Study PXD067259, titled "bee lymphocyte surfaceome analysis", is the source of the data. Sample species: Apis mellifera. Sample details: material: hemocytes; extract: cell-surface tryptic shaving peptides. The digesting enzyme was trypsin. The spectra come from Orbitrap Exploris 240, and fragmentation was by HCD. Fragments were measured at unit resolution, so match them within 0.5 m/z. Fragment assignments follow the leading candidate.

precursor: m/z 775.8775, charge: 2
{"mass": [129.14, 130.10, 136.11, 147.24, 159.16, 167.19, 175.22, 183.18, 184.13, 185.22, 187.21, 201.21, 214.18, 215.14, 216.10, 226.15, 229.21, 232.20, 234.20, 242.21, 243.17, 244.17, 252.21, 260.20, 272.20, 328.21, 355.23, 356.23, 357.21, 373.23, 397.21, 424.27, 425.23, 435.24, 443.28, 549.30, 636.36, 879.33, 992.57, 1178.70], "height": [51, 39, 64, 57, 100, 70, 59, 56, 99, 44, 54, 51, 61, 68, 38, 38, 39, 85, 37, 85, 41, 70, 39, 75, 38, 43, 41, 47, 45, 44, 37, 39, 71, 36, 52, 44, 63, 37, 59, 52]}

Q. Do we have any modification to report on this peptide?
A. None to report.

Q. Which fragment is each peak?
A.
147.24  y1 +K
234.20  y2 +S
435.24  y4 +SN
549.30  y5 +N
636.36  y6 +S
879.33  y8 +NE
992.57  y9 +I
1178.70  y11 +SV
260.20  b2 +QM
373.23  b3 +I
129.14  y1-H2O
242.21  b2-H2O
355.23  b3-H2O
356.23  b3-NH3
443.28  b4-NH3
232.20  a2

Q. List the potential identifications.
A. QMISVINESNSNSK, secure, 99%